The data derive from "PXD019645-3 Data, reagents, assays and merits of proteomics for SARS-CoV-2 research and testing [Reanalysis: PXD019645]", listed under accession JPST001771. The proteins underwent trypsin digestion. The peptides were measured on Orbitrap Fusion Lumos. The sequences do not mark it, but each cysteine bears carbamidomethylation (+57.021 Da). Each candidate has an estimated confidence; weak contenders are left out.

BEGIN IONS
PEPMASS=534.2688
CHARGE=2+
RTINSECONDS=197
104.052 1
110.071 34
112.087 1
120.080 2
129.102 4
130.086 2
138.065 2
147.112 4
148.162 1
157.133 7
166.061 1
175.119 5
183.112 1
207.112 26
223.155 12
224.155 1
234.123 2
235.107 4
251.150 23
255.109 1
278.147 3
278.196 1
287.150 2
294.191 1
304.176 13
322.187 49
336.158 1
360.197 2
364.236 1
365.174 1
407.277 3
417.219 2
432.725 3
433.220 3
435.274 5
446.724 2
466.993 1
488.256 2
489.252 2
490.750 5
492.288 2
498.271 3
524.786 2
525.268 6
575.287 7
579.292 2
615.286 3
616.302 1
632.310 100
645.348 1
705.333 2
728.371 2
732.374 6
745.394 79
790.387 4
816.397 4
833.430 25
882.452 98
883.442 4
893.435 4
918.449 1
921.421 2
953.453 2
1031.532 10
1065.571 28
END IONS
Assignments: 207.112 (a2) | 833.430 (y7) | 732.374 (y6) | 525.268 (prec-H2O(2+)) | 490.750 (y8(2+)) | 893.435 (a8) | 235.107 (b2) | 147.112 (y1) | 790.387 (b7) | 816.397 (y7-NH3) | 129.102 (y1-H2O) | 417.219 (y7(2+)) | 921.421 (b8) | 130.086 (y1-NH3) | 579.292 (b5) | 120.080 (imm F) | 489.252 (y4) | 645.348 (y5) | 336.158 (b3) | 104.052 (imm M) | 112.087 (imm R-NH3)
Peptide matches:
1. SFTSRPNMK (99%)
Modified residues: none
Formula: C45H74N14O14S
Theoretical neutral mass: 1066.5230 Da
Precursor mass error: +0.1 ppm
Explained intensity: 17%
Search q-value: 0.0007
Observed mass: 1066.523 Da
Stretches of unproven order: P6-N7